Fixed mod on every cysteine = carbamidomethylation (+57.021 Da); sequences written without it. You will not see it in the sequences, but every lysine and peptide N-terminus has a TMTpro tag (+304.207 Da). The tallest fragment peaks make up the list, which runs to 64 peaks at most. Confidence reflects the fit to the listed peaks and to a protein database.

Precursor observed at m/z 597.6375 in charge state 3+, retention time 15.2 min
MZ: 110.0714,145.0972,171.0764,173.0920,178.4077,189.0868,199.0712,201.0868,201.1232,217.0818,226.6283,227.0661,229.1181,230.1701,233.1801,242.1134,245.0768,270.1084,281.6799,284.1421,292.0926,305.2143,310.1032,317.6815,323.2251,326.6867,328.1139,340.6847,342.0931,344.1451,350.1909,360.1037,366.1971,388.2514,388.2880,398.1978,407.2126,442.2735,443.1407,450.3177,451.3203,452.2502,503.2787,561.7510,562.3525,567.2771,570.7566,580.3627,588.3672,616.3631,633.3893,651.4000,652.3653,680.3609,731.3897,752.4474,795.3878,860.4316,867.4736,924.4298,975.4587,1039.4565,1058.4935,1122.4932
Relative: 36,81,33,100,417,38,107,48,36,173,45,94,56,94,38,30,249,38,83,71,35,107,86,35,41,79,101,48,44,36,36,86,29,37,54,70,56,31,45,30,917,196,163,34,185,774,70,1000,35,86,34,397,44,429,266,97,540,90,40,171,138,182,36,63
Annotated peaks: 451.3203 [y1]; 580.3627 [y2]; 651.4000 [y3]; 752.4474 [y4]; 867.4736 [y5]; 452.2502 [b1]; 567.2771 [b2]; 680.3609 [b3]; 795.3878 [b4]; 924.4298 [b5]; 1039.4565 [b6]; 562.3525 [y2-H2O]; 281.6799 [y2-H2O++]; 633.3893 [y3-H2O]; 503.2787 [b2-CH4SO]; 616.3631 [b3-CH4SO]; 731.3897 [b4-CH4SO]; 860.4316 [b5-CH4SO]; 975.4587 [b6-CH4SO]; 1122.4932 [b7-H2O]; 652.3653 [a3]; 145.0972 [TA-CO internal]; 173.0920 [TA internal]; 189.0868 [DT-CO internal]; 199.0712 [DT-H2O internal]; 201.0868 [AE internal]; 201.1232 [DL-CO internal]; 217.0818 [DT internal]; 227.0661 [DE-H2O internal]; 229.1181 [DL internal]; 245.0768 [DE internal]; 342.0931 [DED-H2O internal]; 344.1451 [DLD internal]; 360.1037 [DED internal]; 305.2143 [cleaved tag]
Best candidate: M[+15.9949]DLDEDTAEK 99%
PTMs: oxidation on M1
Molecular formula: C62[13C]14H125N13[15N]4O29S
Mass error: +0.3 ppm
Matched intensity: 80%
Bonds covered: 9 of 9
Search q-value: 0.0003
Neutral mass: 1789.891 Da

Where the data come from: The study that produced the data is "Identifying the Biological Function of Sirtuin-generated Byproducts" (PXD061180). The sample derives from Homo sapiens. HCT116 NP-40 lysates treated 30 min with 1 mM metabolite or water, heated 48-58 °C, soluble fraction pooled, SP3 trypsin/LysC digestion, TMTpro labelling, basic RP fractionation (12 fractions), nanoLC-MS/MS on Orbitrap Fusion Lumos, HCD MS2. Sample conditions: strain: HCT116; material: cell lysate; extract: soluble fraction after 48-58 °C heat gradient; multiplexed treatments: water control, O-acetyl-ADP-ribose, ADP-ribose, nicotinamide, NAD, AMP (1 mM each). Protease for the digest: trypsin. Acquisition: HCD on Orbitrap Fusion Lumos.